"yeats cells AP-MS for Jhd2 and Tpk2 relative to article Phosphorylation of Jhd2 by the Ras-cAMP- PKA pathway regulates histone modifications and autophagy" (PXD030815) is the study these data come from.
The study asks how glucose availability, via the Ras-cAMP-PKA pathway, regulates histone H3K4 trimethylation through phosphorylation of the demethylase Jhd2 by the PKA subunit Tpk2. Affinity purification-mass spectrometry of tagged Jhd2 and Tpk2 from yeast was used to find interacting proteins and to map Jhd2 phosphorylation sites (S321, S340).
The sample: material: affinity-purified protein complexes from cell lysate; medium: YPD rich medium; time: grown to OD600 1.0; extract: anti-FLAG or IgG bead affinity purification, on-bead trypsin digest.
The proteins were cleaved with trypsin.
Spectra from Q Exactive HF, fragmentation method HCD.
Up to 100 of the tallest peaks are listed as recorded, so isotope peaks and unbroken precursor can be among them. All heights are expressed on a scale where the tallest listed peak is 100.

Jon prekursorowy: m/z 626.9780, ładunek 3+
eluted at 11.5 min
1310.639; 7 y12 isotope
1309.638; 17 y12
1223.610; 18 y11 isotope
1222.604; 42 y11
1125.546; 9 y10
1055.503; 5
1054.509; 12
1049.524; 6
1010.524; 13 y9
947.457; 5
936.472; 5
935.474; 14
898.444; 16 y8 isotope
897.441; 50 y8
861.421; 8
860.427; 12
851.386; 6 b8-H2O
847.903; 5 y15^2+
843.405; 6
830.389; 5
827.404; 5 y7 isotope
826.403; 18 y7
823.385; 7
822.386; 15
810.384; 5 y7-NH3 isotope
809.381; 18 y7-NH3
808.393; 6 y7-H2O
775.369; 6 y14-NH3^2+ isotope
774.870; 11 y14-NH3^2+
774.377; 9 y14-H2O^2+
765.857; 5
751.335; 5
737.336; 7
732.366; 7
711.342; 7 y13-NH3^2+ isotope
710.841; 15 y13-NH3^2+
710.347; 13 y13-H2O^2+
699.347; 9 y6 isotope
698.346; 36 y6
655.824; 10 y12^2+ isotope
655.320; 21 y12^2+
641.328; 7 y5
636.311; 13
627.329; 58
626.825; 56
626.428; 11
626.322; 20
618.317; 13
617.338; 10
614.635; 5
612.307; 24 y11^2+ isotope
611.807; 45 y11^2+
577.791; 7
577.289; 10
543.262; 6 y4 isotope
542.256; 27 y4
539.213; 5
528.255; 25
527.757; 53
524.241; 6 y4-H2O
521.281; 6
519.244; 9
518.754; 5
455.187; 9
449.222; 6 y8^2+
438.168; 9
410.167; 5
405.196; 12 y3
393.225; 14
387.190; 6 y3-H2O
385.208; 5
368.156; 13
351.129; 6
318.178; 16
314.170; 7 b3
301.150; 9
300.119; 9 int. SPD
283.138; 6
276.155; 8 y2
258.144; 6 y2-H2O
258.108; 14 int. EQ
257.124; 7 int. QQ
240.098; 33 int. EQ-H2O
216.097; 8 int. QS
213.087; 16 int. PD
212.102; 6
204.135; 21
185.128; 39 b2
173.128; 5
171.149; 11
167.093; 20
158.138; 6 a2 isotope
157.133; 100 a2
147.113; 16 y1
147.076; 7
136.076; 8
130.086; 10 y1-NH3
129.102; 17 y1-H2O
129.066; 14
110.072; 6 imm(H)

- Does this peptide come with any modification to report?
  No modifications to list.

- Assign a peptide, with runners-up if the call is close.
  AIEQQSPDIAQGVHEEK [0.99]

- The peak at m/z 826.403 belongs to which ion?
  The peak at m/z 826.403 is the ion y7, which here means the last 7 residues (QGVHEEK), charge 1+.

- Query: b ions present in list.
  b2 and b3.